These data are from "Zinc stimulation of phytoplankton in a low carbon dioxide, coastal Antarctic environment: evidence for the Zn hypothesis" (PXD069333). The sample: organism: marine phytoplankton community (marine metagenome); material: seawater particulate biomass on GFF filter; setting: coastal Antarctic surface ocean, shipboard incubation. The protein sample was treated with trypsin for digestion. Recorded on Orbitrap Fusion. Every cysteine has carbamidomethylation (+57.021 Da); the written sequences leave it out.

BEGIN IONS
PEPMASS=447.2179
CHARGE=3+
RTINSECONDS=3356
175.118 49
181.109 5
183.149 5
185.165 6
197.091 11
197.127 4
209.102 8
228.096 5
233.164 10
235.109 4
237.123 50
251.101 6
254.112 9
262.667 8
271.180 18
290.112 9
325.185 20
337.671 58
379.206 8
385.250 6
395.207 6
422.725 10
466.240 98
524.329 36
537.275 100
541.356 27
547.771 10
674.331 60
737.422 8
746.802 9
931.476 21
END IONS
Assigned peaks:
y1: 175.12
internal-HA-CO: 181.11
internal-HA: 209.10
b3-H2O: 228.10
internal-YS: 251.10
y6 2+: 337.67
y3: 379.21
y8 2+: 422.73
y4: 466.24
y5: 537.28
y10 2+: 547.77
y6: 674.33
y9: 931.48
Possible identities: {"GSTYSGIHASGFR": "99%"}
Modifications: none
Monoisotopic mass: 1338.6317 Da
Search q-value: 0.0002
Neutral mass: 1338.632 Da
Stretches of unproven order: G1-T3, G6-I7, G11-F12